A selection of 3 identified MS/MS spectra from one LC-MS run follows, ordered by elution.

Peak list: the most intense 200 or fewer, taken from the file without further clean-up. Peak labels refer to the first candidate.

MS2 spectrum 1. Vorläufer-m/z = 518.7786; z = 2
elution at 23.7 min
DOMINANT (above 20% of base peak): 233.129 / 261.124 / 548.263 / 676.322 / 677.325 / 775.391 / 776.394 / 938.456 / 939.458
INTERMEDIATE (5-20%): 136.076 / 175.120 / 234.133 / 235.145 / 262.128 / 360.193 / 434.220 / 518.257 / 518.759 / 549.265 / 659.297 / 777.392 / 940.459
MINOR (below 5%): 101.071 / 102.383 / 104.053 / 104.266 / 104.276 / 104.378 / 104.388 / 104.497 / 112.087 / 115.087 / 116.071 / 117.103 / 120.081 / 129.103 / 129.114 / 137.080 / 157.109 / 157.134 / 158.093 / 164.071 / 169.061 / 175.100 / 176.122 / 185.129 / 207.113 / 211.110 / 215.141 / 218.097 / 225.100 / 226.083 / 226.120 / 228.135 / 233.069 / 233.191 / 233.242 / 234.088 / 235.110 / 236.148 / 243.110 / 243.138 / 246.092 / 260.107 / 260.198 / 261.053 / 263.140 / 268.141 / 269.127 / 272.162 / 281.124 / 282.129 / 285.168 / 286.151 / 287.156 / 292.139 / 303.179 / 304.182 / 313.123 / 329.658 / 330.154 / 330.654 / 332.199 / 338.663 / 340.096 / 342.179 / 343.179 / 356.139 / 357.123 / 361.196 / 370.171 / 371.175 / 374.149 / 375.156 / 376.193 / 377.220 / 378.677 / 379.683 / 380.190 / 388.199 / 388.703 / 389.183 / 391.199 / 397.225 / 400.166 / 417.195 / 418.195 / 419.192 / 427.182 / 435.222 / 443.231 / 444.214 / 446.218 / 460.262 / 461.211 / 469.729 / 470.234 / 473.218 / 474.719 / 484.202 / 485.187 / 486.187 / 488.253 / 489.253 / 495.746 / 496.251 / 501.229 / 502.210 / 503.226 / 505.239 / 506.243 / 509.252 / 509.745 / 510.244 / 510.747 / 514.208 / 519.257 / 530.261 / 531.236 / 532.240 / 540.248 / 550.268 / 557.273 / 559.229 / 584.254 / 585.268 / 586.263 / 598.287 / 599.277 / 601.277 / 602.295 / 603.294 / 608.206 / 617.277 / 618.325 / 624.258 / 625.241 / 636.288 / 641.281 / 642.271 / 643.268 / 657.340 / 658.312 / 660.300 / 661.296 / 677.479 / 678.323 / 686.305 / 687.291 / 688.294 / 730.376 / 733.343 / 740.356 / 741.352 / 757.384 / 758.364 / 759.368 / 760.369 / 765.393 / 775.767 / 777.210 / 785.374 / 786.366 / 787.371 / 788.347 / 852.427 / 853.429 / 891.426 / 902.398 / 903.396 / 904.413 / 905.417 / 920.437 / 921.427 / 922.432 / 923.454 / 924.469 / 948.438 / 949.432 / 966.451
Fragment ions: {"112.087": "Imm-R-NH3", "120.081": "Imm-F", "129.114": "Imm-R", "157.109": "y1-H2O", "157.134": "a2", "158.093": "y1-NH3", "175.120": "y1", "176.122": "y1 iso1", "185.129": "b2", "272.162": "b3", "376.193": "y3", "505.239": "y4", "506.243": "y4 iso1", "618.325": "y5", "730.376": "b7-H2O", "765.393": "y6", "852.427": "y7", "853.429": "y7 iso1", "923.454": "y8"}
Potential peptides: {"LASFLESNR": "90%"}
Mods: none
Calculated monoisotopic mass: 1035.5349 Da
Cleavages seen: 7 of 8
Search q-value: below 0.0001
Precursor neutral mass: 1035.543 Da
Order not shown by the fragments: S7-N8

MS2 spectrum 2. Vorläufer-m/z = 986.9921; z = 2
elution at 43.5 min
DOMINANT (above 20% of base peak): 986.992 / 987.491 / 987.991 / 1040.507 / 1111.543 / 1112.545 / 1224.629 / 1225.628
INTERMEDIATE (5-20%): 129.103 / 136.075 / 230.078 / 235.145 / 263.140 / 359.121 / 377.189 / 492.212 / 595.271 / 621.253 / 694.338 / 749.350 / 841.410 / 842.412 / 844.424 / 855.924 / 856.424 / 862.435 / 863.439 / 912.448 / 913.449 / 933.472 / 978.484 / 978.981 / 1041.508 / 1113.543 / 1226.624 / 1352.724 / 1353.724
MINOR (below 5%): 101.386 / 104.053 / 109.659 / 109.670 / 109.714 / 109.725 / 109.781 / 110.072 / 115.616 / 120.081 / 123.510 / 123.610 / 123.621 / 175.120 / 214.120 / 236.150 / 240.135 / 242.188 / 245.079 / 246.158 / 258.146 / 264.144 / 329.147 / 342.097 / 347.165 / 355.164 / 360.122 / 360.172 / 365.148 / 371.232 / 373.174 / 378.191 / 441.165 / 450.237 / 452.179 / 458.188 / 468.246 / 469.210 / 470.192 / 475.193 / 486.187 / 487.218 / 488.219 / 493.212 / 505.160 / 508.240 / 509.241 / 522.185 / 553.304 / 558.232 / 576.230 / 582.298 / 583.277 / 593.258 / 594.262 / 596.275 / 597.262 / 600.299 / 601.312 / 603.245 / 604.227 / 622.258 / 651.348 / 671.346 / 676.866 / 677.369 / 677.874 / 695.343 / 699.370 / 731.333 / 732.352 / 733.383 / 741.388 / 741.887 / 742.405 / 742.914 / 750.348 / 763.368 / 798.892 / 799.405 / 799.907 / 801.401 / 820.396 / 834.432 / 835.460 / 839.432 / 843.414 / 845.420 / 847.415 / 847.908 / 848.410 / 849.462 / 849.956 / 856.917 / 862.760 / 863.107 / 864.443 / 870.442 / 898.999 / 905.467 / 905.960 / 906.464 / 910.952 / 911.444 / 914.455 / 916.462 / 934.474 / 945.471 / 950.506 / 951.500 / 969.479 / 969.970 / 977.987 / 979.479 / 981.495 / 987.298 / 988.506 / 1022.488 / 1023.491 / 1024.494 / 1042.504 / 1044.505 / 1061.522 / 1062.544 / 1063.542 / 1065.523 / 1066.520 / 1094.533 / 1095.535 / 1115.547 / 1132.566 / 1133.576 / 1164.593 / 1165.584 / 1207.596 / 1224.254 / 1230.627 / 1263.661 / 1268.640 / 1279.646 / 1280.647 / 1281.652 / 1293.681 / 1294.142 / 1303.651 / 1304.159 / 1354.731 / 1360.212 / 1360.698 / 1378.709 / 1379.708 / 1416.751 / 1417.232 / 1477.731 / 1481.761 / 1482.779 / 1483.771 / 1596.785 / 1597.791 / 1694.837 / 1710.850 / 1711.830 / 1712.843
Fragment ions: {"104.053": "Imm-M", "120.081": "Imm-F", "136.075": "Imm-Y", "175.120": "y1", "214.120": "int. VN", "230.078": "int. ND", "235.145": "a2", "236.150": "a2 iso1", "240.135": "int. EK-H2O", "245.079": "int. DE", "246.158": "y2", "258.146": "int. EK", "263.140": "b2", "264.144": "b2 iso1", "329.147": "int. VND", "355.164": "int. DEK-H2O", "359.121": "int. NDE", "360.122": "int. NDE iso1", "360.172": "y3-NH3", "371.232": "int. EKI", "373.174": "int. DEK", "458.188": "int. VNDE", "487.218": "int. NDEK", "488.219": "int. NDEK iso1", "492.212": "b4", "493.212": "b4 iso1", "508.240": "y4", "509.241": "y4 iso1", "593.258": "a5", "594.262": "a5 iso1", "595.271": "y5", "596.275": "y5 iso1", "603.245": "b5-H2O", "604.227": "b5-NH3", "621.253": "b5", "622.258": "b5 iso1", "676.866": "y12++", "677.369": "y12++ iso1", "677.874": "y12++ iso2", "694.338": "y6", "695.343": "y6 iso1", "731.333": "b6-H2O", "741.388": "y13++", "741.887": "y13++ iso1", "749.350": "b6", "750.348": "b6 iso1", "798.892": "b14++", "841.410": "y7", "842.412": "y7 iso1", "843.414": "y7 iso2", "844.424": "b7-H2O", "845.420": "b7-H2O iso1", "847.415": "y15-NH3++", "855.924": "y15++", "856.424": "y15++ iso1", "856.917": "y15++ iso2", "862.435": "b7", "863.439": "b7 iso1", "864.443": "b7 iso2", "912.448": "y8", "913.449": "y8 iso1", "914.455": "y8 iso2", "933.472": "b8", "934.474": "b8 iso1", "977.987": "precursor-H2O++", "978.484": "precursor-NH3++", "978.981": "precursor-NH3++ iso1", "979.479": "precursor-NH3++ iso2", "986.992": "precursor++", "987.491": "precursor++ iso1", "987.991": "precursor++ iso2", "1022.488": "y9-H2O", "1040.507": "y9", "1041.508": "y9 iso1", "1042.504": "y9 iso2", "1044.505": "b9-NH3", "1061.522": "b9", "1111.543": "y10", "1112.545": "y10 iso1", "1113.543": "y10 iso2", "1115.547": "b10-NH3", "1132.566": "b10", "1133.576": "b10 iso1", "1207.596": "y11-NH3", "1224.629": "y11", "1225.628": "y11 iso1", "1226.624": "y11 iso2", "1279.646": "b11", "1280.647": "b11 iso1", "1281.652": "b11 iso2", "1352.724": "y12", "1353.724": "y12 iso1", "1354.731": "y12 iso2", "1378.709": "b12", "1379.708": "b12 iso1", "1481.761": "y13", "1596.785": "b14", "1597.791": "b14 iso1", "1710.850": "y15"}
Potential peptides: {"YVNDEKIAQAFVSMMAR": "99%"}
Mods: none
Calculated monoisotopic mass: 1971.9547 Da
Cleavages seen: 14 of 16
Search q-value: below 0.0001
Precursor neutral mass: 1971.970 Da
Order not shown by the fragments: Y1-V2, N3-D4
Likely co-fragmented peptide: KLIAGELRDGTTVEVDVVDDALSFRIE, 3+, precursor 987.54. Ions: b2 242.188, y5 651.348, y9 1065.523, y10 1164.593, y11 1263.661

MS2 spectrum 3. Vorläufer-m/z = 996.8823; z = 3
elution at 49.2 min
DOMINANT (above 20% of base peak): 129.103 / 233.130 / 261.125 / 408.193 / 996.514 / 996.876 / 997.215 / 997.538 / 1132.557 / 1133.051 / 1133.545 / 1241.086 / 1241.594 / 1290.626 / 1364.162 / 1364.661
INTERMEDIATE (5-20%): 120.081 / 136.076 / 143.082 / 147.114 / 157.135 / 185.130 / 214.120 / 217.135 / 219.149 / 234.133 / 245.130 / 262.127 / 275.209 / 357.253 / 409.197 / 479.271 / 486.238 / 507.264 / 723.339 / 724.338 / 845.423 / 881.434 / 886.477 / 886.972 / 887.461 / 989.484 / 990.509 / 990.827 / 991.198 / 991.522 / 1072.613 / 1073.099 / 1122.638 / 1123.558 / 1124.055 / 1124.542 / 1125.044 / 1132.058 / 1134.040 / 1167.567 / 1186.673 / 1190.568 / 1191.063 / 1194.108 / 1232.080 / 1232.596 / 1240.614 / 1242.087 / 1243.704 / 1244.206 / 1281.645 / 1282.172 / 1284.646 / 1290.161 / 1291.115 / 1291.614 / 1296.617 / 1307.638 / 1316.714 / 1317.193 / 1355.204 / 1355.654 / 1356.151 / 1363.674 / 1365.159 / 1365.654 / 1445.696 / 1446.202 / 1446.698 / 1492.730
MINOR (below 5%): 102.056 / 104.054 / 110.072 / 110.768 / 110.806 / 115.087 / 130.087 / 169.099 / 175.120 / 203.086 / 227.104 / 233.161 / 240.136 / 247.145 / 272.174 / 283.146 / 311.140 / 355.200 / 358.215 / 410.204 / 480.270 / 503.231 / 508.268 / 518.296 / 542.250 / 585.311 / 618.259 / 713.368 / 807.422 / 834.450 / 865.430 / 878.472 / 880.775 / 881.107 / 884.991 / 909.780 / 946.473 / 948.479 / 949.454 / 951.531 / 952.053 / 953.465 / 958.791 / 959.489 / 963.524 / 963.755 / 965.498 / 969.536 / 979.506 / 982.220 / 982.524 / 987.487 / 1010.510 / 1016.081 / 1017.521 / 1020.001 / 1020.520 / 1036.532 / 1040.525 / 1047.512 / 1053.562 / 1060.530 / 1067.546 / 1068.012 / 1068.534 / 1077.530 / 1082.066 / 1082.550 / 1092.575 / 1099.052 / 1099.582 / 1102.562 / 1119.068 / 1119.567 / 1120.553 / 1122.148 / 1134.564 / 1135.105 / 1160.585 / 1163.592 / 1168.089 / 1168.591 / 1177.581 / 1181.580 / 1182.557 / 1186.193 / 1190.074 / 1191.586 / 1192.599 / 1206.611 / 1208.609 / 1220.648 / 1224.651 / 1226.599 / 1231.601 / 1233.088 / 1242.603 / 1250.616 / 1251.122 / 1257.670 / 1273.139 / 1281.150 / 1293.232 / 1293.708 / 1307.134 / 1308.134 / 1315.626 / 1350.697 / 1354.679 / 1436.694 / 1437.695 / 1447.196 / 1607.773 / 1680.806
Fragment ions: {"102.056": "Imm-E", "104.054": "Imm-M", "129.103": "y1-H2O", "130.087": "y1-NH3", "147.114": "y1", "357.253": "y3", "503.231": "b5", "618.259": "b6", "845.423": "b8", "884.991": "b16++", "951.531": "y18++", "991.198": "precursor-NH3+++", "996.876": "precursor+++", "997.215": "precursor+++ iso1", "1016.081": "y19++", "1072.613": "y20++", "1082.066": "b20++", "1122.148": "y21++", "1186.193": "y22++", "1220.648": "y12", "1243.704": "y23++", "1244.206": "y23++ iso1", "1293.232": "y24++", "1316.714": "b25++"}
Potential peptides: {"TGMNVDKVLEAIVERLPAPEGNLNAPLK": "90%"}
Mods: none
Calculated monoisotopic mass: 2987.6114 Da
Cleavages seen: 11 of 27
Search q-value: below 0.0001
Precursor neutral mass: 2987.625 Da
Order not shown by the fragments: T1-N4, A11-L16, P17-E20, G21-A25, P26-L27

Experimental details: Organisms in this study: Nitratidesulfovibrio vulgaris str. Hildenborough and Methanococcus maripaludis S2. Experimental condition: material: whole cells; medium: CCMA medium, anaerobic, 37 °C; time: stationary phase. Proteolysis: trypsin. How were the spectra acquired? On Orbitrap Exploris 480, using HCD.